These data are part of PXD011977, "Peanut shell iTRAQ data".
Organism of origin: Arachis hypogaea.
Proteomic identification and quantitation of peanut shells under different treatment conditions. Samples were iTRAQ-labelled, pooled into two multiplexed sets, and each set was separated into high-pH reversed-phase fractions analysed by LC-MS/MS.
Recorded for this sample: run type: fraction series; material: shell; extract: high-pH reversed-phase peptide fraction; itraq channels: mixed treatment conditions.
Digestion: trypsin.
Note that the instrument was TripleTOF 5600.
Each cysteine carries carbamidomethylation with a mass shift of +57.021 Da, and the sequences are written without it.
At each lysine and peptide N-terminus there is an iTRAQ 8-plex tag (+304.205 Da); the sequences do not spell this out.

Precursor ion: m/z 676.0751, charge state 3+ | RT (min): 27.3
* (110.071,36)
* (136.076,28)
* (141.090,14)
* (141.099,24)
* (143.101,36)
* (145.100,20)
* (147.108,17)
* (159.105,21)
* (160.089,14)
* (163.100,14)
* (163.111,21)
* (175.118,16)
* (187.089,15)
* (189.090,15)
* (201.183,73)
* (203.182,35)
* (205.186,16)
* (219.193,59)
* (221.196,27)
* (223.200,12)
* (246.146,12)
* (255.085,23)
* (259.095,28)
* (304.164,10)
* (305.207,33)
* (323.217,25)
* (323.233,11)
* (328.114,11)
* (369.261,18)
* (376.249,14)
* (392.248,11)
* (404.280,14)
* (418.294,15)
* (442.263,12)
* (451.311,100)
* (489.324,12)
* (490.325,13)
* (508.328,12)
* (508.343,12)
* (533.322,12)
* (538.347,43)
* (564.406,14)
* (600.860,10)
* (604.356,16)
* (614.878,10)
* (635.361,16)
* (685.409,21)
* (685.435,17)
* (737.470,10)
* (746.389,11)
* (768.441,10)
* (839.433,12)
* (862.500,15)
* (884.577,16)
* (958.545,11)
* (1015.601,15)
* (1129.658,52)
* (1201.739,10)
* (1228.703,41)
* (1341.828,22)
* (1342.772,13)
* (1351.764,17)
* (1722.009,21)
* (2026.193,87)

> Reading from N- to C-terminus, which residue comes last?
Lysine, written K.

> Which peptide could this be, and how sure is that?
KFMNVIFSK
Match confidence: 99%
Other contenders: none in contention

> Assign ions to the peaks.
b_1^2+ at 369.261, y_1 at 451.311, y_2 at 538.347, b_5^2+ at 614.878, y_3 at 685.409, b_2 at 884.577, b_3 at 1015.601, b_4 at 1129.658, b_5 at 1228.703, b_6 at 1341.828

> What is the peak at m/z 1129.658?
Peak at m/z 1129.658, assigned b_4: the first 4 residues (KFMN), charge 1+.

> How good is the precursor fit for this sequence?
Calculated m/z 676.0810 implies an error of -8.8 ppm.

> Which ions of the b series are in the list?
b1, b2, b3, b4, b5 and b6.

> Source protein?
Peptidase C14 caspase domain-containing protein (Ahy_B01g056446, A0A445AYU9), residues 269 to 277.